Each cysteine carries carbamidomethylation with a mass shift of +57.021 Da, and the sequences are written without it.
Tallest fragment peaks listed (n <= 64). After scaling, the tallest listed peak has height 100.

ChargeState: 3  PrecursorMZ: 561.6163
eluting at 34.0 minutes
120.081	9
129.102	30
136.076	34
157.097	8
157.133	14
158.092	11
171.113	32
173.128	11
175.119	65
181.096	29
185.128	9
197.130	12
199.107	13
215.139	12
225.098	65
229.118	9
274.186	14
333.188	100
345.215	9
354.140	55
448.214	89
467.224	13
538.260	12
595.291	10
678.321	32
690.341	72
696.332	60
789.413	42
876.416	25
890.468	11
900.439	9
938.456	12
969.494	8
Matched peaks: 175.12 y1 | 333.19 y3 | 448.21 y4 | 690.34 y6 | 789.41 y7 | 225.10 b2 | 354.14 b3 | 467.22 b4 | 538.26 b5 | 696.33 b7 | 158.09 y1-NH3 | 969.49 y9-H2O | 678.32 b7-H2O | 876.42 b9-H2O | 157.13 internal IA-CO | 171.11 internal TP-CO | 181.10 internal TP-H2O | 185.13 internal IA | 199.11 internal TP | 229.12 internal VE
Likeliest peptide: SHEIAGTPTVEIN(deam)GTR
Certainty: 0.99
Calculated monoisotopic mass: 1681.8271 Da; Bond coverage: 10 of 15

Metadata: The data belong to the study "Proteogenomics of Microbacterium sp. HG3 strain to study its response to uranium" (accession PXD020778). The sample comes from Microbacterium sp. Experimental condition: strain: HG3. Digestion: trypsin. Data were collected on Q Exactive HF.